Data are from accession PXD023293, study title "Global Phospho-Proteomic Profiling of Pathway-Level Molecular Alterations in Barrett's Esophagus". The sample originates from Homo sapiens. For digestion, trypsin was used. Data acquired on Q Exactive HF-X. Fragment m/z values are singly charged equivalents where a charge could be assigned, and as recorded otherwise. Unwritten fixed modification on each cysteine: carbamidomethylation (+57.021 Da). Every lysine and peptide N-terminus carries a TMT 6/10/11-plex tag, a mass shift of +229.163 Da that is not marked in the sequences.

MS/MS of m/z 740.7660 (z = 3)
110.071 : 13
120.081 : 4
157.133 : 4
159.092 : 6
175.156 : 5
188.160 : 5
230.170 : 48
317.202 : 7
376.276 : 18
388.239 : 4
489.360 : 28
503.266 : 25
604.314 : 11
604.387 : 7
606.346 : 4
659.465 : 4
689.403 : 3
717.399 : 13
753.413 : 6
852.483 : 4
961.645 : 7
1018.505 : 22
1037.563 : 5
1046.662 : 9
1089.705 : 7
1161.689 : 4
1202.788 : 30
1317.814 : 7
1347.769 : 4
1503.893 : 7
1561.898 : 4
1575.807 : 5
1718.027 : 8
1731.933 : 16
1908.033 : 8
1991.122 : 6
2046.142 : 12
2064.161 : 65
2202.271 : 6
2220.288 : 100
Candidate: SADTLWDIQKDLK
Match probability: 99%
Modifications: only the fixed ones | Calculated mass: 2219.2770 Da | Precursor error: -0.4 ppm | Explained intensity: 68% | Neutral mass: 2219.276 Da
Fragment annotation:
2220.288: prec
230.170: tag ion
1202.788: y6
489.360: y2
503.266: b3
1018.505: b7
376.276: y1
1731.933: b11
717.399: b5
604.314: b4
1718.027: y10
317.202: b1
961.645: y4
1089.705: y5
604.387: y3
1503.893: y8
1317.814: y7
159.092: imm(W)
388.239: b2
689.403: a5